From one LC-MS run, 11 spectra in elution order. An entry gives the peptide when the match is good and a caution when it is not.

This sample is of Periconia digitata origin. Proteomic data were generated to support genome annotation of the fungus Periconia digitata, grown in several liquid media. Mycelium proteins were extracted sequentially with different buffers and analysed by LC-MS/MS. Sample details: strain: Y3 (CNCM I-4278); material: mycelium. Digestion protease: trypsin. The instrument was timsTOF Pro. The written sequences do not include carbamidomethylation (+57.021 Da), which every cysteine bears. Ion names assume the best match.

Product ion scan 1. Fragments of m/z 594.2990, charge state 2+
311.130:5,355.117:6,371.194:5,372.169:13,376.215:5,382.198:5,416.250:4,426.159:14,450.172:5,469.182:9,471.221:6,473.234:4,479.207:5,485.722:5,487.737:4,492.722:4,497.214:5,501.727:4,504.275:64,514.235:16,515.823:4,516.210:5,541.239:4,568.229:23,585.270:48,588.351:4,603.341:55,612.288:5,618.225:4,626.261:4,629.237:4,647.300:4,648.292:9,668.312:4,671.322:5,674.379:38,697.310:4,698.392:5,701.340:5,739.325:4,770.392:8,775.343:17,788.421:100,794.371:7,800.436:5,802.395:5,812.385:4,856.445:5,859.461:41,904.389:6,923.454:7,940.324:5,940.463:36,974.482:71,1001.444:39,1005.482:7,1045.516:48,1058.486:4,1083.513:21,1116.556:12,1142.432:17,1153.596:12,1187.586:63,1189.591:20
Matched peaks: 311.130 = b4-H2O+; 376.215 = y4+; 504.275 = y6+; 568.229 = b7-NH3+; 603.341 = y7+; 674.379 = y8+; 788.421 = y9+; 794.371 = b10-H2O+; 812.385 = b10+; 859.461 = y10+; 974.482 = y11+; 1045.516 = y12+; 1116.556 = y13+; 1187.586 = p+
Best hit: AAADANAVGASAAK - 0.99

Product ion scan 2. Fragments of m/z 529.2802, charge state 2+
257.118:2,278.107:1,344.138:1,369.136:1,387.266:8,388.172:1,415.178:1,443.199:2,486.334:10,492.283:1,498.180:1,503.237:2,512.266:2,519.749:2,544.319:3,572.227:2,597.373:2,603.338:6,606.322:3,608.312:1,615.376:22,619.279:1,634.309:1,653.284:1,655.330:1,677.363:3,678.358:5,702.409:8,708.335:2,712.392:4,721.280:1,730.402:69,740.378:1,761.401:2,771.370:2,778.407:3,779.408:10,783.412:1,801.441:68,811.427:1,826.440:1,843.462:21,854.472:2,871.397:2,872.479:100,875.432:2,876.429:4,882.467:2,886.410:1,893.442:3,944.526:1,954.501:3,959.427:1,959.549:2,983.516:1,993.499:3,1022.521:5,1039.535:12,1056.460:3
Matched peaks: 257.118 = b3+; 387.266 = y3+; 415.178 = int(ADEV); 486.334 = y4+; 572.227 = b6+; 597.373 = y5-H2O+; 615.376 = y5+; 653.284 = b7-H2O+; 712.392 = y6-H2O+; 730.402 = y6+; 801.441 = y7+; 854.472 = y8-H2O+; 872.479 = y8+; 983.516 = y9-NH3+
Best hit: GQAADEVVIR - 0.99

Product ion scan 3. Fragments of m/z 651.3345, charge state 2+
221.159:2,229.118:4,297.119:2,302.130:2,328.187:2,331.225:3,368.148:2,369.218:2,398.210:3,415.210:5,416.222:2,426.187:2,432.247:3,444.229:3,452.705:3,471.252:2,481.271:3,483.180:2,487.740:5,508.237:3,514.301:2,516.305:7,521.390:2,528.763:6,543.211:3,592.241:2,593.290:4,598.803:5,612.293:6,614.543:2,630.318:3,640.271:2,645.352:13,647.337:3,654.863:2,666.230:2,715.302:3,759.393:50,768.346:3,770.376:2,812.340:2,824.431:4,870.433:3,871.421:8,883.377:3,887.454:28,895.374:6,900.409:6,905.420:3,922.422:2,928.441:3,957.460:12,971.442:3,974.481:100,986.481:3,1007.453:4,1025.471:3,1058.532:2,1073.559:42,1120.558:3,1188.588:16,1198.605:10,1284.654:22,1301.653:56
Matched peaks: 229.118 = b2+; 328.187 = b3+; 444.229 = y8++; 487.740 = y9++; 516.305 = y5+; 528.763 = y10-NH3++; 645.352 = y6+; 759.393 = y7+; 768.346 = b7-H2O+; 870.433 = y8-NH3+; 883.377 = b8-NH3+; 887.454 = y8+; 900.409 = b8+; 957.460 = y9-NH3+; 971.442 = b9+; 974.481 = y9+; 1025.471 = b10-NH3+; 1073.559 = y10+; 1188.588 = y11+
Best hit: LDVSQNENAALK - 0.99

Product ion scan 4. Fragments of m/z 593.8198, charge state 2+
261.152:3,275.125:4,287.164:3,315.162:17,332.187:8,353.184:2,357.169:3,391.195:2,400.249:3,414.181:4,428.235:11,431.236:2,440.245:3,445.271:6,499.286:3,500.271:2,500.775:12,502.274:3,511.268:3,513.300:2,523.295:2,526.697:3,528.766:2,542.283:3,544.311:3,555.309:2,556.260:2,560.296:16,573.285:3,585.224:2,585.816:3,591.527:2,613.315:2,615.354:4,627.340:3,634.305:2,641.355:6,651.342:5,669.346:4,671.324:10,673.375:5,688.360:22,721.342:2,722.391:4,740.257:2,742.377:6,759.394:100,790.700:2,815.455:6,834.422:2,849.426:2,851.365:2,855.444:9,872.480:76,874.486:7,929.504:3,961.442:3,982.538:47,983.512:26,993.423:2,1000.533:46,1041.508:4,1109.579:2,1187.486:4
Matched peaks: 261.152 = y2+; 287.164 = a3+; 315.162 = b3+; 332.187 = y3+; 428.235 = y8-NH3++; 445.271 = y4+; 499.286 = b5+; 500.775 = y9++; 542.283 = y5-H2O+; 560.296 = y5+; 627.340 = b6+; 671.324 = y6-NH3+; 688.360 = y6+; 742.377 = b7+; 759.394 = y7+; 855.444 = b8+; 872.480 = y8+; 982.538 = y9-H2O+; 983.512 = y9-NH3+; 1000.533 = y9+
Best hit: SVQIAQDIANK - 0.99

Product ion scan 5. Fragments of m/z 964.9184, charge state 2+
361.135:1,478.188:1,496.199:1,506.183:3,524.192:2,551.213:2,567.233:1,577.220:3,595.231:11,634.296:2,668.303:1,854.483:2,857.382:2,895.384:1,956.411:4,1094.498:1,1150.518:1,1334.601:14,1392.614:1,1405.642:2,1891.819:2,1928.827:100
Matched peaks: 361.135 = b4+; 496.199 = a5+; 506.183 = b5-H2O+; 524.192 = b5+; 577.220 = b6-H2O+; 595.231 = b6+; 634.296 = y6+; 956.411 = p-NH3++; 1150.518 = y12+; 1334.601 = y14+; 1405.642 = y15+; 1928.827 = p+
Best hit: ESSGYAPSGDTGSVLDSGDK - 0.90

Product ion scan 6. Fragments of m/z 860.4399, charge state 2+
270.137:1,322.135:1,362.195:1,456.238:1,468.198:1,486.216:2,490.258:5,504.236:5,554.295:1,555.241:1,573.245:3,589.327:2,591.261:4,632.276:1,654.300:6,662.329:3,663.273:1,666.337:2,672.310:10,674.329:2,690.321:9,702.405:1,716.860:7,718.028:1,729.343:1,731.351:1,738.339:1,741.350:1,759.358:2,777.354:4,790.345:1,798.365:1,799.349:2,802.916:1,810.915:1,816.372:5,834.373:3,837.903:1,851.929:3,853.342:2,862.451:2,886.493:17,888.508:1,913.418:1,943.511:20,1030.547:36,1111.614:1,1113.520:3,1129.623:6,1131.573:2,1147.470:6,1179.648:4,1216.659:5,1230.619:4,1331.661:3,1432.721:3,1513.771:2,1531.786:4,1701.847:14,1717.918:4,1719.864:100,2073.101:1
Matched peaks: 362.195 = y4+; 486.216 = b5-H2O+; 490.258 = y5+; 504.236 = b5+; 573.245 = b6-H2O+; 589.327 = y6+; 591.261 = b6+; 662.329 = a7+; 666.337 = y14++; 672.310 = b7-H2O+; 690.321 = b7+; 702.405 = y7+; 716.860 = y15++; 759.358 = b8-H2O+; 777.354 = b8+; 816.372 = b9-H2O+; 834.373 = b9+; 851.929 = p-NH3++; 886.493 = y9+; 913.418 = b10-H2O+; 943.511 = y10+; 1030.547 = y11+; 1111.614 = y12-H2O+; 1113.520 = b12-H2O+; 1129.623 = y12+; 1131.573 = b12+; 1216.659 = y13+; 1230.619 = b13+; 1331.661 = y14+; 1432.721 = y15+; 1513.771 = y16-H2O+; 1531.786 = y16+; 1719.864 = p+
Best hit: TSVTDSVSGPSIVQSGAK - 0.99

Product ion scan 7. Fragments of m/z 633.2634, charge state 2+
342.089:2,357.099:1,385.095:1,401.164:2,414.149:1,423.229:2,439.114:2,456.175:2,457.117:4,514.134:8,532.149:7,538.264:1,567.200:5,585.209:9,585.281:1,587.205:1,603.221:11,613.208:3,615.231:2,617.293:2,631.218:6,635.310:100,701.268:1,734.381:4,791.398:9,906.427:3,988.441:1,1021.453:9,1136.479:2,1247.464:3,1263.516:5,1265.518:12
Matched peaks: 342.089 = b3-H2O+; 423.229 = y3+; 457.117 = b4-H2O+; 514.134 = b5-H2O+; 532.149 = b5+; 538.264 = y4+; 603.221 = a6+; 613.208 = b6-H2O+; 617.293 = y5-H2O+; 631.218 = b6+; 635.310 = y5+; 734.381 = y6+; 791.398 = y7+; 906.427 = y8+; 1021.453 = y9+; 1136.479 = y10+; 1265.518 = p+
Best hit: EDDDGVPDFTR - 0.99

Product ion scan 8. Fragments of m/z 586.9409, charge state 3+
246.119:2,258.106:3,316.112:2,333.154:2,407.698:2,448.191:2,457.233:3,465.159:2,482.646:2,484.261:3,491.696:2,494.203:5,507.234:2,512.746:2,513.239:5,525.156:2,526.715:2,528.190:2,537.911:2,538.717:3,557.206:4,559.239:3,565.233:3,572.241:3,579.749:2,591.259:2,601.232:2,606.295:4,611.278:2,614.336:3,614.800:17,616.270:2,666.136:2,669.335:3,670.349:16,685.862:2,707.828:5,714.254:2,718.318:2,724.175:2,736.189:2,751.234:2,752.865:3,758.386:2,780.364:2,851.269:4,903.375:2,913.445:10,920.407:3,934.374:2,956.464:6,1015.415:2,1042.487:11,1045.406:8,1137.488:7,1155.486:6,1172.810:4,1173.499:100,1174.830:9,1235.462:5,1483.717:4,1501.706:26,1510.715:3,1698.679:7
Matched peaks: 258.106 = b2+; 457.233 = y8++; 512.746 = y9-H2O++; 513.239 = y9-NH3++; 601.232 = b5-NH3+; 606.295 = y11-NH3++; 614.800 = y11++; 670.349 = y6+; 707.828 = y12++; 903.375 = b8+; 913.445 = y8+; 1042.487 = y9+; 1483.717 = y13-H2O+; 1501.706 = y13+
Best hit: EQSWSVEGWGETVHK - 0.99

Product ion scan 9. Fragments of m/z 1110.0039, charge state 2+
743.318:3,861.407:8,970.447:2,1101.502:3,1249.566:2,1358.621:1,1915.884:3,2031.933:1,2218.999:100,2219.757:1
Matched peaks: 743.318 = b7+; 861.407 = y7+; 970.447 = b9+; 1101.502 = p-NH3++; 1249.566 = y11+; 1915.884 = y17+; 2218.999 = p+
Best hit: TSDPNEVNIDSSVPNSETWK - 0.60

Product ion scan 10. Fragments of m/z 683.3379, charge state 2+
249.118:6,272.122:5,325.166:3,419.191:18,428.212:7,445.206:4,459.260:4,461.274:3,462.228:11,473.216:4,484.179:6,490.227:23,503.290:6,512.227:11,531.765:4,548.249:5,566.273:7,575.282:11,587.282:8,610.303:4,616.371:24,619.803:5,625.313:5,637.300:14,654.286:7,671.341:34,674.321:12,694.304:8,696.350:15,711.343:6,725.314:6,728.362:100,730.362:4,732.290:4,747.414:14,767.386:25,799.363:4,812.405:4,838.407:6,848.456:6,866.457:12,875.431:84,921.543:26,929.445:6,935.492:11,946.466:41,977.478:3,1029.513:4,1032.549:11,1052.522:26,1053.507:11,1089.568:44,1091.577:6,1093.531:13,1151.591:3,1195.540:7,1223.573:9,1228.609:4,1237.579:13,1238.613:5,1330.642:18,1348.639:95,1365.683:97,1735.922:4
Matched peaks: 249.118 = a2+; 503.290 = y4+; 616.371 = y5+; 732.290 = b7-H2O+; 747.414 = y6+; 848.456 = y7+; 935.492 = y8+; 1032.549 = y9+; 1089.568 = y10+; 1365.683 = p+
Best hit: FEGPSTMLIQSR - 0.90
Apparently also in the isolation window: QWGEVAAIYSDK (2+), giving 625.313 = y5+; 696.350 = y6+; 767.386 = y7+; 866.457 = y8+; 1052.522 = y10+

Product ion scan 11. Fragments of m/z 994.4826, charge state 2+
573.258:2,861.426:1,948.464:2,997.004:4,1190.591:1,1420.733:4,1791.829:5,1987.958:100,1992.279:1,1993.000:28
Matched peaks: 861.426 = y9+; 948.464 = y10+; 1190.591 = y12+; 1987.958 = p+
Best hit: GVLDGNNQELSATELSGGAR - 0.60